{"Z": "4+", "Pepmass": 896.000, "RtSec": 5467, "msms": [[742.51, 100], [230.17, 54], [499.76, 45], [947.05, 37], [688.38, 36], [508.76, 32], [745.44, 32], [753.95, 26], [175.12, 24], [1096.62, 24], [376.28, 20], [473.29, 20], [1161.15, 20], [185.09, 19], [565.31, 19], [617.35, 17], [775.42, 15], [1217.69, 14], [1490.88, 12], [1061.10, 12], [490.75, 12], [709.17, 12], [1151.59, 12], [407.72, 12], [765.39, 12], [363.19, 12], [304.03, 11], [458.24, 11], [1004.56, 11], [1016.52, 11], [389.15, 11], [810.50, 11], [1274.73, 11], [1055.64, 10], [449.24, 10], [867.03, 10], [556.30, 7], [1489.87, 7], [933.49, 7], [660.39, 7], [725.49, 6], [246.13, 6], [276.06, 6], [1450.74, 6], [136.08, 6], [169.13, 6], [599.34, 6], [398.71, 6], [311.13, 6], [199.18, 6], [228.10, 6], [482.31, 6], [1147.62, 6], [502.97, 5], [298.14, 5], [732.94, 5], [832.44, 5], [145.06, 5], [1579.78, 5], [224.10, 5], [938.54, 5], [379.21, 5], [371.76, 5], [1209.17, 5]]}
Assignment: K[+229.1629]DGSASGTTLLEALDC[+57.0215]ILPPTRPTDK[+229.1629]PLR [99%]
Formula: C150[13C]8H268N40[15N]2O49S
Calculated monoisotopic mass: 3579.9700 Da
Matched intensity: 70%
Cleavages seen: 18 of 28
From protein: Elongation factor 1-alpha 1 (Eef1a1, P10126)
Identified fragments: 145.06 [internal GS], 175.12 [y1], 230.17 [cleaved tag], 276.06 [internal DC[+57.0215]], 371.76 [y4^2], 379.21 [b6-18^2], 389.15 [internal LDC[+57.0215]], 407.72 [b7-18^2], 458.24 [b8-18^2], 473.29 [b2], 502.97 [y11^3], 508.76 [b9-18^2], 565.31 [b10-18^2], 599.34 [b4-18], 617.35 [b4], 660.39 [a5], 688.38 [b5], 725.49 [y4-17], 742.51 [y4], 745.44 [y11-17^2], 753.95 [y11^2], 775.42 [b6], 810.50 [y12^2], 832.44 [b7], 867.03 [y13^2], 933.49 [b8], 938.54 [y14-17^2], 947.05 [y14^2], 1004.56 [y15^2], 1016.52 [b9-18], 1055.64 [y7], 1061.10 [y16^2], 1096.62 [y17^2], 1147.62 [b10], 1161.15 [y18^2], 1209.17 [y19-17^2], 1217.69 [y19^2], 1489.87 [y11-17]

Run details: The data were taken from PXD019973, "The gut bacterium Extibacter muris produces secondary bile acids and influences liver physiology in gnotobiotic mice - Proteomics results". Organism: Mus musculus. The sample: material: liver. The digestion used trypsin. The data come from Q Exactive HF.